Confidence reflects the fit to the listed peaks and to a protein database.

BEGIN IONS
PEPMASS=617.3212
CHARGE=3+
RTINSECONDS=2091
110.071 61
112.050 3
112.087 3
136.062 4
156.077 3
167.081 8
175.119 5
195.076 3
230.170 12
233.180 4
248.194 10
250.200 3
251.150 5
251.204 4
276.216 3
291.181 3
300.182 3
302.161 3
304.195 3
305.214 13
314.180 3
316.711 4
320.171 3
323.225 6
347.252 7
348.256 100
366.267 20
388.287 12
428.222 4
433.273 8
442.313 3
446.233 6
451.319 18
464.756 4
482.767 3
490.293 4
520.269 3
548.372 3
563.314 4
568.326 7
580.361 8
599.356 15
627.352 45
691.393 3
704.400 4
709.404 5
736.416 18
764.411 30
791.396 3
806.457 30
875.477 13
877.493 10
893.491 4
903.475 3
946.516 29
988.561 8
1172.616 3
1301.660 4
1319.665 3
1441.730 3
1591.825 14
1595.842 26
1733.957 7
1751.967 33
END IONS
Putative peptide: (tmtpro)-QGHHLS(ph)PEEK(tmtpro)
How sure: 99%
Chemical formula: C65[13C]14H127N18[15N]4O26P | Monoisotopic mass: 1848.9381 Da | Precursor mass error: +2.0 ppm | Share of listed intensity explained: 48% | Bonds covered: 9 of 9 | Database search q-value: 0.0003
Fragment ions:
110.07	Imm-H
251.15	HL internal
305.21	intact tag
314.18	b3++
433.27	b1
451.32	y1
490.29	b2
563.31	y7-H3PO4++
580.36	y2
599.36	a3
627.35	b3
691.39	y3-H2O
709.40	y3
736.42	a4
764.41	b4
806.46	y4
875.48	y5-H3PO4
877.49	b5
946.52	b6-H3PO4
988.56	y6-H3PO4
1172.62	b8-H3PO4
1301.66	b9-H3PO4

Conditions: Source organism: Rattus norvegicus. Young adult (8 weeks) and aged (70 weeks) rats received ethanol or water by gavage every other day ten times, then were tested for spatial memory and behavioral flexibility. Hippocampal proteomes and phosphoproteomes were compared between ethanol- and water-treated rats within each age group using TMTpro multiplexing, with one plex per age group fractionated into many runs. Enzymatic digestion was performed using trypsin. Mass spectrometer used: Q Exactive HF.